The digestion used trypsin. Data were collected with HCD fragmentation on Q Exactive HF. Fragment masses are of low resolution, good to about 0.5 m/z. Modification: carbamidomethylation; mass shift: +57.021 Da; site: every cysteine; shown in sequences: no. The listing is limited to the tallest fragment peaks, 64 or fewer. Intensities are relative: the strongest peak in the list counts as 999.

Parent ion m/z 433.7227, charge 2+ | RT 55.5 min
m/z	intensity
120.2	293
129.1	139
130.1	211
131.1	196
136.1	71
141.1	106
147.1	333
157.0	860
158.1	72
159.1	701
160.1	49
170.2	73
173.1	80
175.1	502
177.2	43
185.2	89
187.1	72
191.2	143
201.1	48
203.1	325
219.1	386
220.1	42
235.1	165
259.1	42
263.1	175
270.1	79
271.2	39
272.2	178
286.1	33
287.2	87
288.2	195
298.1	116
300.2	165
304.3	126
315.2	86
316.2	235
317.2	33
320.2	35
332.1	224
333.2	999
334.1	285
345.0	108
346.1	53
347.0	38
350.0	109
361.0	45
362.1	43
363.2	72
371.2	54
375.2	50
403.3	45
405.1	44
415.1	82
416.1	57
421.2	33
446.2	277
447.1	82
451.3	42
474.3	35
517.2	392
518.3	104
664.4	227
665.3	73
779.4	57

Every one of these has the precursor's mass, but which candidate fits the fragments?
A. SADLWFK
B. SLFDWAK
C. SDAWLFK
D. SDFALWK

D - SDFALWK. Matched fragment ions of the b and y series: 3 for A, 4 for B, 5 for C and 10 for D.

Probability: 0.99
Fragment annotation:
147.1 → y1
333.2 → y2
446.2 → y3
517.2 → y4
259.1 → y4++
664.4 → y5
779.4 → y6
203.1 → b2
350.0 → b3
421.2 → b4
129.1 → y1-H2O
130.1 → y1-NH3
315.2 → y2-H2O
316.2 → y2-NH3
332.1 → b3-H2O
175.1 → a2
159.1 → Imm-W
447.1 → y3 13C
518.3 → y4 13C
665.3 → y5 13C